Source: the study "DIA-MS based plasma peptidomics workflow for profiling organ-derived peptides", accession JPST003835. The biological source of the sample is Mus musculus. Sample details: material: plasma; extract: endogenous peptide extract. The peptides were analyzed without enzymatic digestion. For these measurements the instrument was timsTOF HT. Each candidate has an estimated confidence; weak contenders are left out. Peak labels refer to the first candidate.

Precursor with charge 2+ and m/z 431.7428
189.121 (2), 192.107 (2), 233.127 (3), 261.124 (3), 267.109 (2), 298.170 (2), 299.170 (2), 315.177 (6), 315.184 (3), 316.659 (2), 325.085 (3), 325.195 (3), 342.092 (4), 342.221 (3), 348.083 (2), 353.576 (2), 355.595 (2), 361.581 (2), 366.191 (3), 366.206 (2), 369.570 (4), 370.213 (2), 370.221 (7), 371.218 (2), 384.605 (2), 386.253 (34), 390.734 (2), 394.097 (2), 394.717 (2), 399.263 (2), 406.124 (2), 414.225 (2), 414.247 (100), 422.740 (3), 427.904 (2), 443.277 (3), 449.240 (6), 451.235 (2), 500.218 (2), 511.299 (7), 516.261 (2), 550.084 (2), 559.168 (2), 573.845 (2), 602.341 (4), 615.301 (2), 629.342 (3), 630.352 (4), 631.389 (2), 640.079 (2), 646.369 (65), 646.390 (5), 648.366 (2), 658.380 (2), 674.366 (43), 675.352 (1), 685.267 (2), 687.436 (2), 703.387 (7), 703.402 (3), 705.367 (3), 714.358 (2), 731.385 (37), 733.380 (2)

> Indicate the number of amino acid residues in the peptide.
8 residues.

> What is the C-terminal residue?
The residue is leucine or isoleucine (L/I).

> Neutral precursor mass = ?
From (m/z − 1.00728) × 2 we get 861.471 Da.

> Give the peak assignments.
189.121: y2, 449.240: y4, 315.177: b3, 414.247: b4, 511.299: b5, 674.366: b6, 731.385: b7, 366.191: b7^2, 714.358: b7-NH3, 386.253: a4, 646.369: a6, 703.387: a7, 422.740: precursor-H2O^2, 233.127: int. PY-CO, 261.124: int. PY

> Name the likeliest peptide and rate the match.
#1 RGTVPYGL 98%

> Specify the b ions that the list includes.
b3, b4, b5, b6 and b7.